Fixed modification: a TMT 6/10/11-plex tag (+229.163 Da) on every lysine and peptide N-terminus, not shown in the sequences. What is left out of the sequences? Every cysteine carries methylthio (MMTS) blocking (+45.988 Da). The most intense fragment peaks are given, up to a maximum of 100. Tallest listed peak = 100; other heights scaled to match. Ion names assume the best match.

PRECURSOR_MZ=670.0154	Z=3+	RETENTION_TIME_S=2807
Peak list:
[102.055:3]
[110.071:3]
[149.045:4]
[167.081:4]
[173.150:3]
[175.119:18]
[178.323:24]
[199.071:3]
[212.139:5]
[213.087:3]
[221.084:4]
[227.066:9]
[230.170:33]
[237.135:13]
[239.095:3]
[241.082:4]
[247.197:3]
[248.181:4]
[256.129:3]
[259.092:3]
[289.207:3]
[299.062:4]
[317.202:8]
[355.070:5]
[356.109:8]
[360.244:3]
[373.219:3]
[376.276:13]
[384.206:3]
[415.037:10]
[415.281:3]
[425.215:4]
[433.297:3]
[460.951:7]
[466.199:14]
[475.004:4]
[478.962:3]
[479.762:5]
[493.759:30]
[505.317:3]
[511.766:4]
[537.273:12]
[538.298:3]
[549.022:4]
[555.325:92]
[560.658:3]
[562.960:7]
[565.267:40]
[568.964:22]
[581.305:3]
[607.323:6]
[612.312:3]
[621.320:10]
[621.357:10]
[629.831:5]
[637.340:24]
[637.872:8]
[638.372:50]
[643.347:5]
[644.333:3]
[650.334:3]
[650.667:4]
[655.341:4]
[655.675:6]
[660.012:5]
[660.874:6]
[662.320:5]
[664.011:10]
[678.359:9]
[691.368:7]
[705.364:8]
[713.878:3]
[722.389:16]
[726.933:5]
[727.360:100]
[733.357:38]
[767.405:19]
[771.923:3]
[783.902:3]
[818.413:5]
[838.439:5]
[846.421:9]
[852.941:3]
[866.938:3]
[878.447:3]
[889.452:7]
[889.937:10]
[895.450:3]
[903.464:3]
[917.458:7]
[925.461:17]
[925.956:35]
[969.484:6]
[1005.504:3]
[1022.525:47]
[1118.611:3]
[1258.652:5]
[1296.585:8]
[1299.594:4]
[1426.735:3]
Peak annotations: y1 +R 175.119; y3 +PT 373.219; y5 +LS(-h2o) 555.325; y7 +PD 767.405; y7(2+) 384.206; y8 +A 838.439; y10 +PS 1022.525; y10(2+) 511.766; y14(2+) 722.389; y15(2+) +V 771.923; y16(2+) +C 846.421; b1 +S 317.202; b2 +C 466.199; b3 +V 565.267; b4 +P 662.320; b5 +A 733.357; b7(2+) +PR 493.759; b10(2+) +PSA 621.320; b12(2+) +PD 727.360; b13(2+) +L 783.902; b14(2+) +S(-h2o) 818.413; b15(2+) +P 866.938; b16(2+) +T 917.458; y4-17 425.215; y5-17 538.298; y10-17 1005.504; y11-17(2+) 581.305; y12-17 1258.652; y12-17(2+) 629.831; y14-17 1426.735; y14-17(2+) 713.878; b7-17 969.484; b10-18(2+) 612.312; a1 289.207; a3 537.273; a5 705.364; p-18(3+) 664.011; S(-h2o)P internal 167.081; PD internal 213.087; PSA internal 256.129; whole tag 230.170
Proposed peptide: SCVPAPRPSAPDLS(-h2o)PTR
Estimated probability: 90%
Error: +0.5 ppm
Explained intensity: 57%
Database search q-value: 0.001
Neutral mass: 2007.024 Da

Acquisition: Organism(s): Mus musculus. Conditions of this sample: strain: C57BL/6J; material: quadriceps muscle; extract: TiO2 phosphopeptide enrichment (acetyl-lysine flow-through); sex: male; mixed groups: young, aged, aged + Corylin, pooled reference. Protein cleavage by trypsin. Data acquired on Orbitrap Fusion Lumos.